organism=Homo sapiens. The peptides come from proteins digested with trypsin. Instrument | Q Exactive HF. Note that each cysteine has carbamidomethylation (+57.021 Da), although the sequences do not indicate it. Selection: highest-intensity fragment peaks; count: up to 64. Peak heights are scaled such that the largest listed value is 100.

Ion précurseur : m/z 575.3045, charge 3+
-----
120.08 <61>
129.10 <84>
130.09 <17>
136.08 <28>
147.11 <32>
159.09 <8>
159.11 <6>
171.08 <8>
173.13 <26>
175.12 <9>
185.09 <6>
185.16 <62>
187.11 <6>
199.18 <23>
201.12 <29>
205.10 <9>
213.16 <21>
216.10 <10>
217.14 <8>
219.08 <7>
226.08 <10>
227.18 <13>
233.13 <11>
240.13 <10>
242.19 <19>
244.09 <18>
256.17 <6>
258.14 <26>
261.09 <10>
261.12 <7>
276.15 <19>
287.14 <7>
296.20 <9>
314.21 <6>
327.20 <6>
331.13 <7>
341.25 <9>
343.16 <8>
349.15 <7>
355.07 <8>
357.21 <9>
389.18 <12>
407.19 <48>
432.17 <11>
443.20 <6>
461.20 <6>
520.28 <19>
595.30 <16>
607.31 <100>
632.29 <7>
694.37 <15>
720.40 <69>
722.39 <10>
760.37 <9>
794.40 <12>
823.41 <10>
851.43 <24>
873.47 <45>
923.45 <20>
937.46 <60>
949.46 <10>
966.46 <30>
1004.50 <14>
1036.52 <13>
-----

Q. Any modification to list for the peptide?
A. No, nothing to report.

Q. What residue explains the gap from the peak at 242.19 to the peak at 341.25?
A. The step is 99.06; valine (V) has residue mass 99.07 and matches it.

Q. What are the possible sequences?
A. {"IKVTTSQDMLSIMEK": "secure, 99%"}

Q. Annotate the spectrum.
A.
- y1+, 147.11
- y2+, 276.15
- y3+, 407.19
- y4+, 520.28
- y5+, 607.31
- y6+, 720.40
- y7+, 851.43
- y8+, 966.46
- b2+, 242.19
- b3+, 341.25
- b8+, 873.47
- b9+, 1004.50
- y1-H2O+, 129.10
- y1-NH3+, 130.09
- y2-H2O+, 258.14
- y3-H2O+, 389.18
- int LSI-H2O, 296.20
- int LSI, 314.21
- int TSQD, 432.17
- int SIME, 461.20

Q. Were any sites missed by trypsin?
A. 1, C-terminal to K2.

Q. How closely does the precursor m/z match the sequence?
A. With a calculated m/z of 575.3038, the error comes to +1.2 ppm.